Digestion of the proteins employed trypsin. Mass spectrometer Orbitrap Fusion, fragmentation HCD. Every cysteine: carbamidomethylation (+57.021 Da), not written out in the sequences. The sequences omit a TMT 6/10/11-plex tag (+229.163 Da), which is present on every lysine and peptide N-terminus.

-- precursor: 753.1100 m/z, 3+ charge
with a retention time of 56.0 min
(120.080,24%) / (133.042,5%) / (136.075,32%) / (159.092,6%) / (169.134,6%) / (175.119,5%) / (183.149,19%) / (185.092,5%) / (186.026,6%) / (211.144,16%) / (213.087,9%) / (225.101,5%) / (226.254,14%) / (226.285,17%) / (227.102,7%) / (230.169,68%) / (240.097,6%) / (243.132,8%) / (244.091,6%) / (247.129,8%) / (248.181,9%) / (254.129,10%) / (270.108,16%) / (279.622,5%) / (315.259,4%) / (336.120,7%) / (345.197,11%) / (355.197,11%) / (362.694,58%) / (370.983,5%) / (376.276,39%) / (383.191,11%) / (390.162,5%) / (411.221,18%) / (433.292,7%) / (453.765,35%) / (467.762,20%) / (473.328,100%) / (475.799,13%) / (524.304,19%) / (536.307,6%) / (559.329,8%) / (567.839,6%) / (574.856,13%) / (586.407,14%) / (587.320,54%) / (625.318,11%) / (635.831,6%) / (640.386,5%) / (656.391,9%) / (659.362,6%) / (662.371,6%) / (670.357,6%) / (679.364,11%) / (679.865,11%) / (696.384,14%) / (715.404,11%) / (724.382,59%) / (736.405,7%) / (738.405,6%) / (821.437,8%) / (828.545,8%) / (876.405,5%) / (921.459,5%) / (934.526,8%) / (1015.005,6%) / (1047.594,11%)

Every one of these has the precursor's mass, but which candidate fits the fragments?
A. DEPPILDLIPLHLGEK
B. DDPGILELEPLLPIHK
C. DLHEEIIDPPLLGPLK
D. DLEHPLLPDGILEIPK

Which one? D, DLEHPLLPDGILEIPK. The number of matched b and y ions is 2 for A, 2 for B, 5 for C and 15 for D.

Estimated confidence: confident, 99%
Identified fragments: 183.15 PL-CO internal | 185.09 PD-CO internal | 211.14 PL internal | 213.09 PD internal | 230.17 tag ion | 243.13 LE internal | 270.11 PDG internal | 345.20 b1 | 362.69 b4(2+) | 376.28 y1 | 383.19 LPDG internal | 411.22 b5(2+) | 467.76 b6(2+) | 473.33 y2 | 524.30 b7(2+) | 536.31 PLLPD internal | 559.33 a3 | 586.41 y3 | 587.32 b3 | 625.32 PDGILE internal | 696.38 a4 | 715.40 b11(2+) | 724.38 b4 | 821.44 b5 | 828.55 y5 | 934.53 b6 | 1047.59 b7